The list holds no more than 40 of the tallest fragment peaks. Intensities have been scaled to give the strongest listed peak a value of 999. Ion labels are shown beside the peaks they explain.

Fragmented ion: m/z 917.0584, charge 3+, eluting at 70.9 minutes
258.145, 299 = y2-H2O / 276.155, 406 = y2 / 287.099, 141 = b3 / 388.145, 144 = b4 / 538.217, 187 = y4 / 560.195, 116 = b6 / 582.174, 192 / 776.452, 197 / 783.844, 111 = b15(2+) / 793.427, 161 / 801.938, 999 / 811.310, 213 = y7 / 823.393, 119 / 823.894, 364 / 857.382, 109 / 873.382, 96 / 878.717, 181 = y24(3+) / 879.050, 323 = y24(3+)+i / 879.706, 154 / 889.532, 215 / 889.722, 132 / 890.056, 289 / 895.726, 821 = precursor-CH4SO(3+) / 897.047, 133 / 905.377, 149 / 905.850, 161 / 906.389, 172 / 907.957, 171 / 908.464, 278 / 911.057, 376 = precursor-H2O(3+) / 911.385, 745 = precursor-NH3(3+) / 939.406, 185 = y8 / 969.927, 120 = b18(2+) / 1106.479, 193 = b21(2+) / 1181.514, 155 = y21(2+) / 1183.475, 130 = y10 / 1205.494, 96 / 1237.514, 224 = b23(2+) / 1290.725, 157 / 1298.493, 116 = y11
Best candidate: DGNTGDIKEEGTLVDEDKGTDM[Oxidation]DEK plus a sodium ion in place of a proton (+21.982 Da), site not determined, low
Measured neutral mass: 2748.153 Da

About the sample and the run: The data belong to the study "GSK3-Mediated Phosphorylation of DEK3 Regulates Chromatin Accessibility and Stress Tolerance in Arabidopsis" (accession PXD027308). Species: Arabidopsis thaliana. Sample conditions: material: seedling nuclei; time: 10 days old; genotype: DEK3 T313D-GFP (phospho-mimic); treatment: GFP immunoprecipitation; extract: anti-GFP pull-down of cross-linked nuclear extract. Proteins were digested with trypsin. Fragmentation by HCD; spectra measured on Q Exactive.